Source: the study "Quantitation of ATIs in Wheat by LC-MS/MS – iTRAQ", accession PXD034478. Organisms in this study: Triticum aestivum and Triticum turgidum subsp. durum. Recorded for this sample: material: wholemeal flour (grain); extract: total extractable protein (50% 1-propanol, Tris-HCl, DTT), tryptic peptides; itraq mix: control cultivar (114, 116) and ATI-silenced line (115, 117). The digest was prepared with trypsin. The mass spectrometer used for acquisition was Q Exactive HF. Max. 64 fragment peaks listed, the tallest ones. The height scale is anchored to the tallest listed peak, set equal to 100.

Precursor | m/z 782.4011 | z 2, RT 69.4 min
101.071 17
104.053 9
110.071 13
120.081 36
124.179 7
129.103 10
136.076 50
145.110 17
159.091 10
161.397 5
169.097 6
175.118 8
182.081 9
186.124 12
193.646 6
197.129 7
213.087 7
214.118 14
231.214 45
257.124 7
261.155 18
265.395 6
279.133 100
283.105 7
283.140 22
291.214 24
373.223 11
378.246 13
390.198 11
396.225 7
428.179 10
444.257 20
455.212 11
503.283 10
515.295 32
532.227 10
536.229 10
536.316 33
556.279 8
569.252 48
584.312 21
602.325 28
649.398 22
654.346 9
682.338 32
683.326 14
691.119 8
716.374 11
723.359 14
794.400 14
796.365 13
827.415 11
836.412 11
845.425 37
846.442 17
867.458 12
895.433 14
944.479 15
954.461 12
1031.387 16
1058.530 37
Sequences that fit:
  (itraq4)-LDAASWGVNVQPY (almost certain, 99%)
PTMs: an iTRAQ 4-plex tag on the N-terminus
Chemical formula: C69[13C]3H106N17[15N]O21
Theoretical neutral mass: 1562.7851 Da
Precursor error: +1.6 ppm
Matched intensity: 37%
Backbone bonds with an ion: 8 of 12
Peptide ends: one end was not made by the enzyme
Residues whose order the peaks leave open: L1-D2, W6-G7, V8-N9, V10-Q11
Annotation:
- y_1, 182.08
- y_2, 279.13
- b_2, 373.22
- b_3, 444.26
- b_4, 515.30
- b_5, 602.33
- b_7, 845.43
- b_9, 1058.53
- b_5-18, 584.31
- b_7-18, 827.42
- immonium Q, 101.07
- immonium Y, 136.08
- immonium W, 159.09
- intact tag, 145.11